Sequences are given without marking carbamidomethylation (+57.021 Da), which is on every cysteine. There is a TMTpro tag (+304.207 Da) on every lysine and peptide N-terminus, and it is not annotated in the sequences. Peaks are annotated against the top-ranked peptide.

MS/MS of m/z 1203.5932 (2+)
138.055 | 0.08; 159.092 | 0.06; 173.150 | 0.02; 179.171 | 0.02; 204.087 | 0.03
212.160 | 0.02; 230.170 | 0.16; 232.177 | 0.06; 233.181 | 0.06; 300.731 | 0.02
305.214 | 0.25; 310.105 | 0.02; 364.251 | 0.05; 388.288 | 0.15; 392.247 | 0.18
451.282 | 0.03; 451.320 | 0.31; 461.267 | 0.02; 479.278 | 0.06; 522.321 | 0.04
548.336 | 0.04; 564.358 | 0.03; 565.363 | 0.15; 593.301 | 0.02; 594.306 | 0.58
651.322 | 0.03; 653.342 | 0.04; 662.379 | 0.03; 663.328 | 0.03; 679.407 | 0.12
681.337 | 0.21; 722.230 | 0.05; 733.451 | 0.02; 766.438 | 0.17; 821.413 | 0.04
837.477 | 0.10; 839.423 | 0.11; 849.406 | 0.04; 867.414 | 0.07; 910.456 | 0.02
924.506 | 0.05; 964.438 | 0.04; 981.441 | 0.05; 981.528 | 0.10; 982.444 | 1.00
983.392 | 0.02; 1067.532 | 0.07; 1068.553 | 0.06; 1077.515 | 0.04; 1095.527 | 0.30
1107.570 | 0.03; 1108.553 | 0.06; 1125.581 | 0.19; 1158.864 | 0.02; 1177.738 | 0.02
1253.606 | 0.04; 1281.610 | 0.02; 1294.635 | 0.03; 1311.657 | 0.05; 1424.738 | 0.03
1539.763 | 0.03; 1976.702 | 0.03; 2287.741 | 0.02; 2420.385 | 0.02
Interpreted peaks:
m/z 451.320: y1
m/z 565.363: y2
m/z 679.407: y3
m/z 766.438: y4
m/z 837.477: y5
m/z 924.506: y6
m/z 981.528: y7
m/z 1068.553: y8
m/z 1125.581: y9
m/z 1311.657: y10
m/z 1424.738: y11
m/z 1539.763: y12
m/z 392.247: b1
m/z 479.278: b2
m/z 594.306: b3
m/z 681.337: b4
m/z 867.414: b5
m/z 982.444: b6
m/z 1095.527: b7
m/z 1281.610: b8
m/z 548.336: y2-NH3
m/z 662.379: y3-NH3
m/z 1107.570: y9-H2O
m/z 1108.553: y9-NH3
m/z 1294.635: y10-NH3
m/z 461.267: b2-H2O
m/z 663.328: b4-H2O
m/z 849.406: b5-H2O
m/z 964.438: b6-H2O
m/z 1077.515: b7-H2O
m/z 364.251: a1
m/z 451.282: a2
m/z 653.342: a4
m/z 839.423: a5
m/z 1067.532: a7
m/z 1253.606: a8
m/z 159.092: Imm-W
m/z 305.214: whole tag
Possible sequences:
1. SSDSWDIWGSGSASNNK (99%)
Monoisotopic mass: 2405.1745 Da | Precursor error: -1.1 ppm | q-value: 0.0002 | Organism: Rattus norvegicus | Residues whose order the peaks leave open: none

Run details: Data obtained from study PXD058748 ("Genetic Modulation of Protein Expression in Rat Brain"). Sample: Rattus norvegicus. Conditions of this sample: material: whole brain. Proteins were cut into peptides with trypsin. Fragmentation: HCD; instrument: Orbitrap Fusion.